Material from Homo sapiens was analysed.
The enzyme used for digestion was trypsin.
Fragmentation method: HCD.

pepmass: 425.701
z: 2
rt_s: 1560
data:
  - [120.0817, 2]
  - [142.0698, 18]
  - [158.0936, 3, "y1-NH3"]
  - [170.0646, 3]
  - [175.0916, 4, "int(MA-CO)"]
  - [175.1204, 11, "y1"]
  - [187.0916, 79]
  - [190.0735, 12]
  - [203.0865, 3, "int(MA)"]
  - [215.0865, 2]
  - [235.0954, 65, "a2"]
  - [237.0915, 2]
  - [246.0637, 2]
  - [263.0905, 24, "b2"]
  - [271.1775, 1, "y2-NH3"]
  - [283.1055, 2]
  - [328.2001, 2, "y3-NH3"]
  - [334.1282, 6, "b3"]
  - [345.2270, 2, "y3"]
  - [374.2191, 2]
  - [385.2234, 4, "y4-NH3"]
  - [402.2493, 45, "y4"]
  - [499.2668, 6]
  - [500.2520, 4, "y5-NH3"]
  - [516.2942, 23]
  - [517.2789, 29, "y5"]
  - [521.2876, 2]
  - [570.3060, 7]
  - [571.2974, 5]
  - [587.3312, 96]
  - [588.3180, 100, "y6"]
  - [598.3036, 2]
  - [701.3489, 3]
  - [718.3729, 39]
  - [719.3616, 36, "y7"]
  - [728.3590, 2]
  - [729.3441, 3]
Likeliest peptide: MMAN[+0.9840]GGIR - almost certain, 99%
Modifications: deamidation on N4
Intensity explained: 52%
Taxon: Homo sapiens
Order not shown by the fragments: G6-I7